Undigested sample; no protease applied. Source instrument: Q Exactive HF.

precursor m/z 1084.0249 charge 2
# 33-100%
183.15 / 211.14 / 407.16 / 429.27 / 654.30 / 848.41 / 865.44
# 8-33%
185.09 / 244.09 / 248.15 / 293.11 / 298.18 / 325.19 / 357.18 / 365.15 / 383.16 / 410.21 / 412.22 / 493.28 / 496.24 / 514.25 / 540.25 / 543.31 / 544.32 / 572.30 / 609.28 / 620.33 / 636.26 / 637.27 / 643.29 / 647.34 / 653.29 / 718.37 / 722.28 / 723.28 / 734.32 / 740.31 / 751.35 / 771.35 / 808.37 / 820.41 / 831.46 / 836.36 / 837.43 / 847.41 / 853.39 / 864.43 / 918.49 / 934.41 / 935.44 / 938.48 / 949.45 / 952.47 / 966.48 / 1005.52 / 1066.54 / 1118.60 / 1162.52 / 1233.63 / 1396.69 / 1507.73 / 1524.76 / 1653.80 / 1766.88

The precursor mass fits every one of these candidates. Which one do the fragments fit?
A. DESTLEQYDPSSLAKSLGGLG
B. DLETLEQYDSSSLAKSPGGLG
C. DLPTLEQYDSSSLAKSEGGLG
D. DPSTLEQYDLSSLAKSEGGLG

Candidate D.

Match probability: 0.99
Annotated peaks: 185.09 (a2); 244.09 (internal EGG); 357.18 (internal EGGL); 383.16 (b4-H2O); 407.16 (internal QYD); 496.24 (b5-H2O); 514.25 (b5); 643.29 (b6); 647.34 (y7); 718.37 (y8); 771.35 (b7); 831.46 (y9); 918.49 (y10); 934.41 (b8); 1005.52 (y11); 1118.60 (y12); 1162.52 (b10); 1233.63 (y13); 1396.69 (y14); 1507.73 (y15-NH3); 1524.76 (y15); 1653.80 (y16); 1766.88 (y17)